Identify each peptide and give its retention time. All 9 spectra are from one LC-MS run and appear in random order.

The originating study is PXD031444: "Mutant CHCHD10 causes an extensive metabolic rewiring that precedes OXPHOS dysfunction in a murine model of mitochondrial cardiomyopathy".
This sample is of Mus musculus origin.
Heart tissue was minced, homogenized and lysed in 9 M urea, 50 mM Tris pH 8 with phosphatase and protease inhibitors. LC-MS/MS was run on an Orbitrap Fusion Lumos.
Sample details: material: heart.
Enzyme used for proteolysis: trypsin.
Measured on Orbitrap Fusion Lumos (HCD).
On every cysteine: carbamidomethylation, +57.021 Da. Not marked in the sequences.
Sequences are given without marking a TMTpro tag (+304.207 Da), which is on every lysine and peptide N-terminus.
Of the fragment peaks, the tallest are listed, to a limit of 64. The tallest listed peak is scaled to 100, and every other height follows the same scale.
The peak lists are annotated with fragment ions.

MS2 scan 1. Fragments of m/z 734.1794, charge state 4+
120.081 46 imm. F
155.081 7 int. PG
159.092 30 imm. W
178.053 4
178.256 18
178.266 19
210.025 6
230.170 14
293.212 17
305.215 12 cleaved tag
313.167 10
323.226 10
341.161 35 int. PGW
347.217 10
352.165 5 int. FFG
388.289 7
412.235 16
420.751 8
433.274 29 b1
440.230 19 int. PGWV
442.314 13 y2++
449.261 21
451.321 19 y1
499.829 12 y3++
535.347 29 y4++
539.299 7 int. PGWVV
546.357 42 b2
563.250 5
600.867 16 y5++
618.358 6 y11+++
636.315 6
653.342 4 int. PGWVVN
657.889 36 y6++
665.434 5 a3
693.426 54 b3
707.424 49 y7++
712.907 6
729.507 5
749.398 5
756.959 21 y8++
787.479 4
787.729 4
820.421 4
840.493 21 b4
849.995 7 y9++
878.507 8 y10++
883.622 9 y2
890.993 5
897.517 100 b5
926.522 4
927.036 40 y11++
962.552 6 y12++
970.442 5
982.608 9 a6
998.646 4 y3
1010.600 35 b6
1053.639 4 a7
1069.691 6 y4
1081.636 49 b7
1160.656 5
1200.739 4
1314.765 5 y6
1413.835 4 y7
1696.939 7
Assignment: QIFFGLAPGWVVNMADKK - 99%
RT: 110.2 min

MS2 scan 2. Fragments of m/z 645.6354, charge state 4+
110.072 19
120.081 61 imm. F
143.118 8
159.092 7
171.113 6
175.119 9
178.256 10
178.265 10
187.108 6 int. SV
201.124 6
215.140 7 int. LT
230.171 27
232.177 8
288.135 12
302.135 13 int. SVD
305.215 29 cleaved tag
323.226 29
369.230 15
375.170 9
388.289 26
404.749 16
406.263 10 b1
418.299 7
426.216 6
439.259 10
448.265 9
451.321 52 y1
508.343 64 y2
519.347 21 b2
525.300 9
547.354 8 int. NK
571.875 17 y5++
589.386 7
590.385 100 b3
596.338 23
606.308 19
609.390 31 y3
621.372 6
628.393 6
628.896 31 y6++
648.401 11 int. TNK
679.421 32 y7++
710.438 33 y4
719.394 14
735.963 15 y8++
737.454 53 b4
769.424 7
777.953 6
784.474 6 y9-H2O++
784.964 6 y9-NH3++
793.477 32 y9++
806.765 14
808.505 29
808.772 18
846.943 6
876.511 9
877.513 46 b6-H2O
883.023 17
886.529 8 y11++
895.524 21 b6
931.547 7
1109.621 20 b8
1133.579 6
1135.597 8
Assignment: TLAFASVDLTNKTTGK - 99%
RT: 70.9 min

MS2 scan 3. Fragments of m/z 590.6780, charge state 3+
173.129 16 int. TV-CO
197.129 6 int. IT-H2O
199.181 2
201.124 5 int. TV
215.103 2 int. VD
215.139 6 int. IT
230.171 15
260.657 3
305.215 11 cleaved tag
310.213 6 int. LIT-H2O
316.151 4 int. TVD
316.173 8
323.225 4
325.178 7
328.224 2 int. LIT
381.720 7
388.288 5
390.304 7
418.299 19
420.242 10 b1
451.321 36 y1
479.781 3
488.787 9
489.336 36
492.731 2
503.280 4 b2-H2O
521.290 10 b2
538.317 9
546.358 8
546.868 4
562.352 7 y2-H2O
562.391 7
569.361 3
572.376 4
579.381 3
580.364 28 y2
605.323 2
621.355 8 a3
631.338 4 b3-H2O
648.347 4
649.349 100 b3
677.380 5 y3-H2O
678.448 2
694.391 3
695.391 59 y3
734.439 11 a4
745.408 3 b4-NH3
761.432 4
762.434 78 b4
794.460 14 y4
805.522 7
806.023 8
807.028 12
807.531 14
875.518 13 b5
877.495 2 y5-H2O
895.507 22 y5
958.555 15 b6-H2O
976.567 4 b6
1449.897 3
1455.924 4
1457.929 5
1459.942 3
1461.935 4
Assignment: DTQLITVDEK - 99%
RT: 53.0 min

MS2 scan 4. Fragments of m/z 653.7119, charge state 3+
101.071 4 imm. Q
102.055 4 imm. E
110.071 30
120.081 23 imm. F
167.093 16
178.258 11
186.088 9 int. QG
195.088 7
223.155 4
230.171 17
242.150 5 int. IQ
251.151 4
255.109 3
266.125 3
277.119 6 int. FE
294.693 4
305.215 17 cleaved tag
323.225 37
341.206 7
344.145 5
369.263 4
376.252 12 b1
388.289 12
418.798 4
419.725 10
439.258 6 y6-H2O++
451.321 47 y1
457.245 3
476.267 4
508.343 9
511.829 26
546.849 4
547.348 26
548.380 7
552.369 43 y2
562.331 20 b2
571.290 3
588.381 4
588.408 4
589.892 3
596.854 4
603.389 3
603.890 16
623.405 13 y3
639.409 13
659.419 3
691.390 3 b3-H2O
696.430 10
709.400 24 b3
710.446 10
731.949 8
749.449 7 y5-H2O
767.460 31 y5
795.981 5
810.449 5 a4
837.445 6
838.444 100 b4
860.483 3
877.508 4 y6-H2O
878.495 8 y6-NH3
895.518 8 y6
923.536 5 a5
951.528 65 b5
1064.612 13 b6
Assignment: AWFELIQGSATK - 99%
RT: 95.6 min

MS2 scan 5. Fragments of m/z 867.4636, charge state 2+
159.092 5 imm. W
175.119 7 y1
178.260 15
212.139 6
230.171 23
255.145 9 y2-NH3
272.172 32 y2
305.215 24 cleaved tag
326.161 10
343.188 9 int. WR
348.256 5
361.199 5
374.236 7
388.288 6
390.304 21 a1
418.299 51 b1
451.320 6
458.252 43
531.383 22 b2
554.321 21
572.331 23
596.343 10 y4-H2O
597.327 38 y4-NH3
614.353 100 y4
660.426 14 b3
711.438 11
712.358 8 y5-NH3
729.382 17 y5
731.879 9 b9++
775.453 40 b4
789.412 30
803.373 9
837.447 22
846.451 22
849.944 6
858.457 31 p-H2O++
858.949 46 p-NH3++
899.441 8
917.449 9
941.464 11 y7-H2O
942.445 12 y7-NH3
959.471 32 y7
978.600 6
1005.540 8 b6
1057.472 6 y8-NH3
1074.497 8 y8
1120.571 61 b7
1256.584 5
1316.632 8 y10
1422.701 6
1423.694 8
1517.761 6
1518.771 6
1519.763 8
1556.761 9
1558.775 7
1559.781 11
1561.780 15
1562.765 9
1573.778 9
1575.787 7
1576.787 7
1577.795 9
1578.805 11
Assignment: LIEDTEDWRPR - 99%
RT: 55.4 min

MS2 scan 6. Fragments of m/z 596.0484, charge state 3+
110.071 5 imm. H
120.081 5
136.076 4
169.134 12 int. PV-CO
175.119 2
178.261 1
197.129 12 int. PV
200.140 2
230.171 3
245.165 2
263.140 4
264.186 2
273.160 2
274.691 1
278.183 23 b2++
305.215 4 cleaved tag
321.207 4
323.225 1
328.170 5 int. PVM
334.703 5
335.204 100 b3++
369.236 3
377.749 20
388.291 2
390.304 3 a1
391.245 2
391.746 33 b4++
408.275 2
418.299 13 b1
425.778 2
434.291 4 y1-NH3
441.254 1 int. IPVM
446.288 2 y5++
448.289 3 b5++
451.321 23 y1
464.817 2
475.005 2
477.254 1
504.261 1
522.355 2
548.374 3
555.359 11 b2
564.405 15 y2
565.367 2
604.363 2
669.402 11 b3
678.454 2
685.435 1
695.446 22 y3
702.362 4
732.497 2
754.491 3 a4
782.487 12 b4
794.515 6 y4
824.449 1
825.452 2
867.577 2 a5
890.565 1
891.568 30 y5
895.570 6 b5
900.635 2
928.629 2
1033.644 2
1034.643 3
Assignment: IHNLIPVMLK - 99%
RT: 79.9 min

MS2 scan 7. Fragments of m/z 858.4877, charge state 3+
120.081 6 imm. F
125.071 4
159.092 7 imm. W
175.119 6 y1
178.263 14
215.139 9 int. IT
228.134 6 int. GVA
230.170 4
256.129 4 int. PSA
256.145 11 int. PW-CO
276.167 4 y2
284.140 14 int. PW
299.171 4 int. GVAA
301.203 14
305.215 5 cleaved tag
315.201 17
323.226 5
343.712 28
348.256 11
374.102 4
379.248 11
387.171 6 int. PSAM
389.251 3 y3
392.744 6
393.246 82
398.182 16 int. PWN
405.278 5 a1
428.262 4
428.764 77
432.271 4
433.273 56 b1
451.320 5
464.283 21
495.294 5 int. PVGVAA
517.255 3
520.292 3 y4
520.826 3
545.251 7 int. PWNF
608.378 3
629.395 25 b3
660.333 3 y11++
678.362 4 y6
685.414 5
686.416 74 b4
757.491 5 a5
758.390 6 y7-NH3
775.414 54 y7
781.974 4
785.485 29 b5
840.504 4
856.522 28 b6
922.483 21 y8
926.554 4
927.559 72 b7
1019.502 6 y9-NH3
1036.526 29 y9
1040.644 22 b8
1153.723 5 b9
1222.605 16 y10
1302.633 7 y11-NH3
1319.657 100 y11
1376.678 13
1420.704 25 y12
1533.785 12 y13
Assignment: QPVGVAAIITPWNFPSAMITR - 90%
RT: 114.3 min

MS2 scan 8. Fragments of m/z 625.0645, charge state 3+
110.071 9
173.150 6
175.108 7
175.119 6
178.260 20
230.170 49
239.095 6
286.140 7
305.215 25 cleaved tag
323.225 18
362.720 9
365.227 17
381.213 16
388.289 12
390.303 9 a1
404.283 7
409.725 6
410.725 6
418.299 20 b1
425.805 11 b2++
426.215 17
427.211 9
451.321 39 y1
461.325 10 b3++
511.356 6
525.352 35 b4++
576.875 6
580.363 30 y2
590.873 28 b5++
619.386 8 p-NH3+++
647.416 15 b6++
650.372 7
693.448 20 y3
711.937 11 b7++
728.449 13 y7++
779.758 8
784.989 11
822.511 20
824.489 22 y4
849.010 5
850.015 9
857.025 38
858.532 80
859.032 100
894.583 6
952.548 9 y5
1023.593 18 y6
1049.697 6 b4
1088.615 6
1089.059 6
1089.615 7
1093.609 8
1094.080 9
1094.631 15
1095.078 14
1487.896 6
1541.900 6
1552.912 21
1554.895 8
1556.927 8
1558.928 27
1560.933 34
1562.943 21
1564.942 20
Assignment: LKAQMIEK - 99%
RT: 50.3 min

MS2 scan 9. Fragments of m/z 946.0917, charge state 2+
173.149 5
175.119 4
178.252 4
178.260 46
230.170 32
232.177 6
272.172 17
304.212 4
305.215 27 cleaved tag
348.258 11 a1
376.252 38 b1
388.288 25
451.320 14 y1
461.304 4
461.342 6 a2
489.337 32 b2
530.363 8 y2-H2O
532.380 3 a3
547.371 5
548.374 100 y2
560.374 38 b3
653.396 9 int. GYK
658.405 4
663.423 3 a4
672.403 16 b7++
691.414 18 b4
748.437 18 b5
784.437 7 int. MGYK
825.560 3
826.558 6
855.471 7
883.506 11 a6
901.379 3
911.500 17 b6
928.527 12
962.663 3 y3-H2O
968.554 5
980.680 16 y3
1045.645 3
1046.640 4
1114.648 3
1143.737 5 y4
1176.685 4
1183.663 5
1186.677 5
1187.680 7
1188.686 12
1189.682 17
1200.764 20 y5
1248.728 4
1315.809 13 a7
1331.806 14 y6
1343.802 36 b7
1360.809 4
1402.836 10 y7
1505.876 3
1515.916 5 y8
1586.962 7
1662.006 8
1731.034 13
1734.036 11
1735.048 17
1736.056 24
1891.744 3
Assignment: ALAMGYKPK - 99%
RT: 49.2 min